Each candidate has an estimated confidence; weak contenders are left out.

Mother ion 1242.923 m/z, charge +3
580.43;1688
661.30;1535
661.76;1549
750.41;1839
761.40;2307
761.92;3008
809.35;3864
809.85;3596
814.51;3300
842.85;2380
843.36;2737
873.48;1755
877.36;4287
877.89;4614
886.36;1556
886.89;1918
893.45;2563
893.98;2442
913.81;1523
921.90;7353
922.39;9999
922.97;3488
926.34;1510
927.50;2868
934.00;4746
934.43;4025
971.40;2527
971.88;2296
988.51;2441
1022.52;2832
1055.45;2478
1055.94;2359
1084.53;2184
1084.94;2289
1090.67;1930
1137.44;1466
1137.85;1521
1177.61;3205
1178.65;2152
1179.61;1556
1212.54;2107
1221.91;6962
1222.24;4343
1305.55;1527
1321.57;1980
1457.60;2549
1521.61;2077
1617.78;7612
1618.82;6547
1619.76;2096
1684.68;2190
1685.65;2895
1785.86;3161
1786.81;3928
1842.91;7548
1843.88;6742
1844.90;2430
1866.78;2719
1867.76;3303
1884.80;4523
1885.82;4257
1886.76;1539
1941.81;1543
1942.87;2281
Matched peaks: y2 = 580.43, y4 = 814.51, y5 = 927.50, y6 = 1090.67, y7 = 1177.61, y8 = 1305.55, y11 = 1617.78, y11^2+ = 809.35, y13 = 1785.86, y13^2+ = 893.45, y14 = 1842.91, y14^2+ = 922.39, y16^2+ = 1022.52, b5 = 873.48, b6 = 988.51, b9 = 1321.57, b9^2+ = 661.76, b11 = 1521.61, b12 = 1684.68, b12^2+ = 843.36, b13^2+ = 886.36, b14 = 1884.80, b15 = 1941.81, b15^2+ = 971.88, b17^2+ = 1055.45, b24^2+ = 1457.60, b14-H2O = 1866.78, b14-H2O^2+ = 934.00, y7 isotope = 1178.65, y11 isotope = 1618.82, y13 isotope = 1786.81, y14 isotope = 1843.88, b14-H2O isotope = 1867.76, b14 isotope = 1885.82, b15 isotope = 1942.87
Top hit: (tmtpro)-NSMHVDM(ox)ADEAYSIGPAPSQQSYLSM(ox)EK(tmtpro) (prob. 85%) / (tmtpro)-NSM(ox)HVDMADEAYSIGPAPSQQSYLSM(ox)EK(tmtpro) (prob. 15%)
Chemical formula: C146[13C]14H250N36[15N]4O55S3; Explained intensity: 59%; Bonds covered: 15 of 27; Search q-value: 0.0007; Protein: Methylcrotonoyl-CoA carboxylase subunit alpha, mitochondrial (MCCC1, Q96RQ3); Protein positions: 85-112; Precursor neutral mass: 3725.747 Da; Order taken from the database: N1-V5, M7-D9, E10-A11, P16-A17, P18-Q20, S25-M26, E27-K28

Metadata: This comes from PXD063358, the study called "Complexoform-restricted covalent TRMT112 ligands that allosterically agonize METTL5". Sample: Homo sapiens. Experimental condition: strain: Ramos; material: cells; extract: streptavidin enrichment of probe-labelled proteins (protein-directed ABPP); method: TMT multiplex, MS3, Orbitrap; multiplexed conditions: DMSO or competitors FWG-1A, FWG-1B, FWG-2A, FWG-2B (50 µM, 3 h) followed by alkyne probes FWG-3A, FWG-3B, FWG-4A, FWG-4B (10 µM, 1 h); fraction: 06. Protein digestion was performed with trypsin. These are CID spectra. The fragment scans are low resolution (about ±0.5 m/z).